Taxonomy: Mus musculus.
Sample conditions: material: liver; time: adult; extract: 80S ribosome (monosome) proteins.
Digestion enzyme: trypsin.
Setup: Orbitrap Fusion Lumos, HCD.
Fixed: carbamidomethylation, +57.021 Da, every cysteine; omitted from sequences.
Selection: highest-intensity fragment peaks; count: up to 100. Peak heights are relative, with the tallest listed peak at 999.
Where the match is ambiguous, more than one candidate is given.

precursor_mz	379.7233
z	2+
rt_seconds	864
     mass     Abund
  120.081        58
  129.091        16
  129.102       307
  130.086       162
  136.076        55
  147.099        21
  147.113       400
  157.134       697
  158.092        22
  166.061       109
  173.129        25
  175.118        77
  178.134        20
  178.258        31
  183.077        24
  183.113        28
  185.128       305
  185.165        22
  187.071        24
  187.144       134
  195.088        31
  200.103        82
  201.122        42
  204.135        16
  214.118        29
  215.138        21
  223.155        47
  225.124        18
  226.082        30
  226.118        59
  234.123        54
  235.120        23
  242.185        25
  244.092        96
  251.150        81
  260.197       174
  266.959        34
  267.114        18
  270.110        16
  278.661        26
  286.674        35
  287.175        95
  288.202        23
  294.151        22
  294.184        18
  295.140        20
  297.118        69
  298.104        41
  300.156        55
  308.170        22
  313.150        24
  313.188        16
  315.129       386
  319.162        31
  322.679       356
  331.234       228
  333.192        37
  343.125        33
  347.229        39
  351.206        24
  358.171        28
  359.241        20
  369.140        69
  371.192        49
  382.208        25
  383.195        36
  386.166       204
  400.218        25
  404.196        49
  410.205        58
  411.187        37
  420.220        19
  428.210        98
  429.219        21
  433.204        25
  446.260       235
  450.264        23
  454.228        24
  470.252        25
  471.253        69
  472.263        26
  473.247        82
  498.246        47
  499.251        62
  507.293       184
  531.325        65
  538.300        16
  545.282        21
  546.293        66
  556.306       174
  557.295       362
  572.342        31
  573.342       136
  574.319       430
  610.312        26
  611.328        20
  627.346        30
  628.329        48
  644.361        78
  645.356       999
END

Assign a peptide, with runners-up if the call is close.
LAQDALK, firm, 98%

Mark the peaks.
645.356 y6; 157.134 a2; 574.319 y5; 147.113 y1; 315.129 internal AQD; 557.295 y5-NH3; 129.102 y1-H2O; 185.128 b2; 446.260 y4; 331.234 y3; 386.166 internal AQDA; 260.197 y2; 556.306 y5-H2O; 130.086 y1-NH3; 428.210 b4; 244.092 internal QD; 200.103 internal AQ; 471.253 a5; 499.251 b5; 410.205 b4-H2O; 300.156 internal DAL; 628.329 y6-NH3; 411.187 b4-NH3; 627.346 y6-H2O; 278.661 y5-H2O^2; 400.218 a4; 242.185 y2-H2O; 187.071 internal DA; 313.188 b3

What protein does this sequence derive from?
Cytochrome P450 1A2 (Cyp1a2, P00186), residues 138 to 144 (not unique: other genes encoding it, 1).

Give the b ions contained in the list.
b2, b3, b4 and b5.

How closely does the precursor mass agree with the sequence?
Calculated m/z 379.7240 implies an error of -1.8 ppm.